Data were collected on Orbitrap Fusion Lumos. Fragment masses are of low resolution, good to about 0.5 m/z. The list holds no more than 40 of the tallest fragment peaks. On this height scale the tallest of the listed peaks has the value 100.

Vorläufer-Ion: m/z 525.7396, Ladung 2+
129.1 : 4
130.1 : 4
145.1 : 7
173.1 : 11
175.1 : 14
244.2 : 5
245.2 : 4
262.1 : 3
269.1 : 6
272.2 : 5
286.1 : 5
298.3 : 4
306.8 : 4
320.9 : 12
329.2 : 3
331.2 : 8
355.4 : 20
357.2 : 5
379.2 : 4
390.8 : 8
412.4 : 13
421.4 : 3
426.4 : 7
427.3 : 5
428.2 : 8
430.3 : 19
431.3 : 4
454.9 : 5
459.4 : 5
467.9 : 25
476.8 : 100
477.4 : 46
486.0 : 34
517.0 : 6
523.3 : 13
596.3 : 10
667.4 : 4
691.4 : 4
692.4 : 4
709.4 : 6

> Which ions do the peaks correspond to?
175.1: y1, 262.1: y2, 430.3: y4, 286.1: b2, 357.2: b3, 244.2: y2-18, 596.3: y6-98, 667.4: y7-98, 269.1: b2-17, 523.3: b5-98, 691.4: b7-98, 329.2: a3, 412.4: y8-98^2+ or y4-18, 476.8: prec-98^2+, 431.3: y4 isotope

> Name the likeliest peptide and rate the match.
ERAPS[Phospho]PASR
Assignment confidence: probable
Next best: none

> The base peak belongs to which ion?
The peak at m/z 476.8 belongs to prec-98^2+, i.e. the whole peptide after loss of phosphoric acid.

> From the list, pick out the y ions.
y1, y2 and y4.

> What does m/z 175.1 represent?
m/z 175.1 = y1; the last residue (R), charge 1+.

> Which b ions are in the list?
b2 and b3.